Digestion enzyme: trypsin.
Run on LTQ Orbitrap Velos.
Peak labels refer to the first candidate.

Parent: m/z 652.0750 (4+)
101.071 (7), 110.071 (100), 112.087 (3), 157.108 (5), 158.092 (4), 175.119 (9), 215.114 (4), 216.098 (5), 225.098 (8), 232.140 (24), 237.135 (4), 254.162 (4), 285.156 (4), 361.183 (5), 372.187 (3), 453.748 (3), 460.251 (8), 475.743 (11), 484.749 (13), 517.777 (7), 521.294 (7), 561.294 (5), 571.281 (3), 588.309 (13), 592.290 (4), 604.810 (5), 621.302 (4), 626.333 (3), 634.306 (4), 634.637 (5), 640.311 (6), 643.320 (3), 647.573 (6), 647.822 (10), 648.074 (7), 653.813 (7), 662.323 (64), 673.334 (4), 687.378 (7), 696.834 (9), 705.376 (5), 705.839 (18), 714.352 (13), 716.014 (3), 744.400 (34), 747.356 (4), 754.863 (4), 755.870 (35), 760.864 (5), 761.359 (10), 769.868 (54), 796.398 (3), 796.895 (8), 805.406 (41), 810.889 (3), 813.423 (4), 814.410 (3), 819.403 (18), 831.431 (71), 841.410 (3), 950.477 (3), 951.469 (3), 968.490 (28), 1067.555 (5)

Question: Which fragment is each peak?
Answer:
110.071	H immonium
831.431	y8
662.323	b12^2
769.868	b14^2
744.400	y7
968.490	y9
232.140	y2
705.839	b13^2
819.403	b15^2
484.749	y9^2
588.309	y5
475.743	y9-18^2
761.359	b14-17^2
647.822	precursor-17^4
696.834	b13-18^2
175.119	y1
225.098	internal HS
460.251	y4
687.378	y6
653.813	b12-17^2
517.777	b9^2
521.294	b4-17
101.071	Q immonium
648.074	precursor-17^4 M+1
647.573	precursor-18^4
640.311	b18^3
760.864	b14-18^2
705.376	b6-17
216.098	internal SQ
157.108	y1-18
361.183	y3
604.810	b11^2
1067.555	y10
561.294	b10^2
621.302	b17^3
158.092	y1-17
254.162	b2
215.114	y2-17
592.290	b16^3
813.423	y8-18
237.135	b2-17
285.156	internal GVQ
673.334	b19^3
112.087	R-17 immonium
571.281	y5-17
950.477	y9-18
372.187	internal SGVQ
951.469	y9-17
453.748	b8^2
810.889	b15-17^2
814.410	y8-17
716.014	b20^3

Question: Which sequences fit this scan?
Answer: RPRQPSPSQSSDSQVHSGVQVEGR
Reliability: 0.99

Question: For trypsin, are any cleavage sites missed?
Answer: Yes: after R3 (1 in all).

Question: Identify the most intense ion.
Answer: The ion at m/z 110.071 is H immonium, corresponding to the immonium ion of histidine.

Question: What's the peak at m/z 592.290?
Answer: For m/z 592.290, the assignment is b16^3: the first 16 residues (RPRQPSPSQSSDSQVH), charge 3+.